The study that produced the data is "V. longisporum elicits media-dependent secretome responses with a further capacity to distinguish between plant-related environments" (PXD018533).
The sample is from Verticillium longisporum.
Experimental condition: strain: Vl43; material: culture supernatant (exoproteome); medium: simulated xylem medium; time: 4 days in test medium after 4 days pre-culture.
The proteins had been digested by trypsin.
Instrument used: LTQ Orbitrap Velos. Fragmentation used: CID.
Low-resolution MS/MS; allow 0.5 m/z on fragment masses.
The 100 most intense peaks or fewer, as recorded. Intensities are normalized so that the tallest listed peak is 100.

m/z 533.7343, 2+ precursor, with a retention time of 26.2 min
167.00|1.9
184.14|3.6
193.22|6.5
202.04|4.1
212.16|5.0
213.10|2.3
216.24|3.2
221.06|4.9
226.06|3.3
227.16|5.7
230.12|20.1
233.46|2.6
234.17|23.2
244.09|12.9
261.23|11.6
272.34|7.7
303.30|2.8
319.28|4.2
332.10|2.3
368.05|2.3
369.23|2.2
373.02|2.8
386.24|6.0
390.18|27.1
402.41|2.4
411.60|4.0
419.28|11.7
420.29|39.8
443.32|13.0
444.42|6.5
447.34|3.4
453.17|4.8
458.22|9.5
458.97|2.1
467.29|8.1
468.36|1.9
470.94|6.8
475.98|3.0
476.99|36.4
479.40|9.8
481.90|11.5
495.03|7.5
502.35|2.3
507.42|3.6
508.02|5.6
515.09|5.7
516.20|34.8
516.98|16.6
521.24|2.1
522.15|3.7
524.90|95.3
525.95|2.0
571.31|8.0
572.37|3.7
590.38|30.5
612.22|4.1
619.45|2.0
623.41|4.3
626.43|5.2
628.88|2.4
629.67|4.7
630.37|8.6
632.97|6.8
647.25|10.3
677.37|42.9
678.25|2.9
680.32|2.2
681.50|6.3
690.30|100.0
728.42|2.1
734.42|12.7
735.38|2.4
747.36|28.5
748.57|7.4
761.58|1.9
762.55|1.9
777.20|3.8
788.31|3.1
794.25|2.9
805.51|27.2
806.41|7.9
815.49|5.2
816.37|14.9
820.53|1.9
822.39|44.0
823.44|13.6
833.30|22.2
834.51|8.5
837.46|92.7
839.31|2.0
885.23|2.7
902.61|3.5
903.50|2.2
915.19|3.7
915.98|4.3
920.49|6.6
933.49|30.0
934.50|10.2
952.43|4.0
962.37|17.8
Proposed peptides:
* NDC(cam)SGLWSK (confident, 99%)
PTMs: carbamidomethylation on C3
Elemental formula: C44H67N13O16S
Monoisotopic mass: 1065.4549 Da
Intensity explained: 45%
Backbone bonds with an ion: 7 of 8
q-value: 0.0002
Measured neutral mass: 1065.454 Da
Identified fragments: 524.90 precursor-18^2 | 837.46 y7 | 677.37 y6 | 420.29 y3 | 476.99 y8^2 | 516.20 b5-18 | 590.38 y5 | 390.18 b3 | 234.17 y2 | 833.30 b7 | 230.12 b2 | 816.37 b7-17 | 419.28 y7^2 | 647.25 b6 | 920.49 b8 | 212.16 b2-18 | 202.04 a2 | 952.43 y8 | 678.25 y6 13C | 373.02 b3-17